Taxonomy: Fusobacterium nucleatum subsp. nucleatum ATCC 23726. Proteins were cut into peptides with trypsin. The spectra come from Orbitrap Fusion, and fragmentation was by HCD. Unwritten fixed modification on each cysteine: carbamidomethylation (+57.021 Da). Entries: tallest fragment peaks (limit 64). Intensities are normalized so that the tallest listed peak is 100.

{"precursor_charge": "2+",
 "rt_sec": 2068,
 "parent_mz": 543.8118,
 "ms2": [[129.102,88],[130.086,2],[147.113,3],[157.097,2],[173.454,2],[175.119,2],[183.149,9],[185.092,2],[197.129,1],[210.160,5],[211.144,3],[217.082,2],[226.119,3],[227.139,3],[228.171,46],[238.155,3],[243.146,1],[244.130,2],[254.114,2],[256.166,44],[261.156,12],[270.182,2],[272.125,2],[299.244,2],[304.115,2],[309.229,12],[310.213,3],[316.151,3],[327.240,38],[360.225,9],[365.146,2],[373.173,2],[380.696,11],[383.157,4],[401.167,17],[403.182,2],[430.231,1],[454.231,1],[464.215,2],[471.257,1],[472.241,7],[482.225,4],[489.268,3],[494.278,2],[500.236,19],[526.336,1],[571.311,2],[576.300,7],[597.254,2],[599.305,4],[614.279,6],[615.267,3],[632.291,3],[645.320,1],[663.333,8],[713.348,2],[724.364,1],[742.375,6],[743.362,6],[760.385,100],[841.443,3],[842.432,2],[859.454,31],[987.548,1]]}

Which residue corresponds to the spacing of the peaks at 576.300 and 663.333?
A difference of 87.033 is observed; it matches serine (S), residue mass 87.032.

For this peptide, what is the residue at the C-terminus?
Lysine, K.

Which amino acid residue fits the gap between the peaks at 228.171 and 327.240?
The spacing comes out at 99.069. That corresponds to valine (V), residue mass 99.068.

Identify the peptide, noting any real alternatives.
VKVPSSEVNK
Estimated confidence: confident

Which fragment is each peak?
147.113 is y1; 261.156 is y2; 360.225 is y3; 489.268 is y4; 576.300 is y5; 663.333 is y6; 760.385 is y7; 380.696 is y7²⁺; 859.454 is y8; 430.231 is y8²⁺; 987.548 is y9; 494.278 is y9²⁺; 228.171 is b2; 327.240 is b3; 256.166 is b5²⁺; 129.102 is y1-H2O; 130.086 is y1-NH3; 243.146 is y2-H2O; 244.130 is y2-NH3; 471.257 is y4-H2O; 472.241 is y4-NH3; 645.320 is y6-H2O; 742.375 is y7-H2O; 743.362 is y7-NH3; 841.443 is y8-H2O; 842.432 is y8-NH3; 210.160 is b2-H2O; 211.144 is b2-NH3; 309.229 is b3-H2O; 310.213 is b3-NH3; 299.244 is a3; 157.097 is internal PS-CO; 185.092 is internal PS; 197.129 is internal VP; 217.082 is internal SE; 254.114 is internal PSS-H2O; 272.125 is internal PSS; 304.115 is internal SSE; 316.151 is internal SEV; 401.167 is internal PSSE; 403.182 is internal SSEV; 500.236 is internal PSSEV; 614.279 is internal PSSEVN

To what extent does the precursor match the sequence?
Theoretical m/z = 543.8113, thus error = +0.9 ppm.

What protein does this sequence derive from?
peptidylprolyl isomerase (HMPREF0397_0661, D5RBS6), residues 101 to 110.

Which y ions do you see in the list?
y1, y2, y3, y4, y5, y6, y7, y8 and y9.